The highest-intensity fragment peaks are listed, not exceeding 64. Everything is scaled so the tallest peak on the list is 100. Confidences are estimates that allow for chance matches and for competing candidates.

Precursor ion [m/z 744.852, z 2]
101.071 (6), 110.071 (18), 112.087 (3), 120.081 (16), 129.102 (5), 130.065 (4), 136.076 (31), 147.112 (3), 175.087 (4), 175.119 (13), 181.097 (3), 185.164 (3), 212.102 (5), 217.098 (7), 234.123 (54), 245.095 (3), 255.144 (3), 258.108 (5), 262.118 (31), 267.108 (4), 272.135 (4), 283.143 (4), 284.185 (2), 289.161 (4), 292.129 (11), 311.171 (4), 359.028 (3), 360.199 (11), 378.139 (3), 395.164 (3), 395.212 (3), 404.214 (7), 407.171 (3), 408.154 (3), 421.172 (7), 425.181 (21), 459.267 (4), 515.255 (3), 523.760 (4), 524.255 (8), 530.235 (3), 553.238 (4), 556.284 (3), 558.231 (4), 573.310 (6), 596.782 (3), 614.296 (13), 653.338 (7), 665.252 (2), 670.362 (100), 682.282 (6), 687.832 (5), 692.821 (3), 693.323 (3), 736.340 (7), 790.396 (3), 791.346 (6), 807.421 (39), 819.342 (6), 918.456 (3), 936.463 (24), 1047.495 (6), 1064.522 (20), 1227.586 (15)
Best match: NFYQEHPNVANR, 99%
Modified residues: none
Monoisotopic mass: 1487.6906 Da
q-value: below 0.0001
Taxon: Drosophila melanogaster
Marked peaks: 175.119 y(1), 289.161 y(2), 360.199 y(3), 459.267 y(4), 573.310 y(5), 670.362 y(6), 807.421 y(7), 404.214 y(7) 2+, 936.463 y(8), 1064.522 y(9), 1227.586 y(10), 614.296 y(10) 2+, 687.832 y(11) 2+, 262.118 b(2), 425.181 b(3), 553.238 b(4), 682.282 b(5), 819.342 b(6), 272.135 y(2)-NH3, 556.284 y(5)-NH3, 653.338 y(6)-NH3, 790.396 y(7)-NH3, 918.456 y(8)-H2O, 1047.495 y(9)-NH3, 523.760 y(9)-H2O 2+, 524.255 y(9)-NH3 2+, 245.095 b(2)-NH3, 407.171 b(3)-H2O, 408.154 b(3)-NH3, 665.252 b(5)-NH3, 234.123 a(2), 791.346 a(6), 736.340 precursor-NH3 2+, 212.102 int(PN), 258.108 int(QE), 267.108 int(EH), 292.129 int(YQ), 311.171 int(PNV), 395.164 int(QEH), 421.172 int(YQE), 558.231 int(YQEH), 101.071 immonium Q, 110.071 immonium H, 112.087 immonium R-NH3, 120.081 immonium F, 136.076 immonium Y

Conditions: Sample source (organism): Drosophila melanogaster. Digest: trypsin. Run on Q Exactive, fragmented with HCD.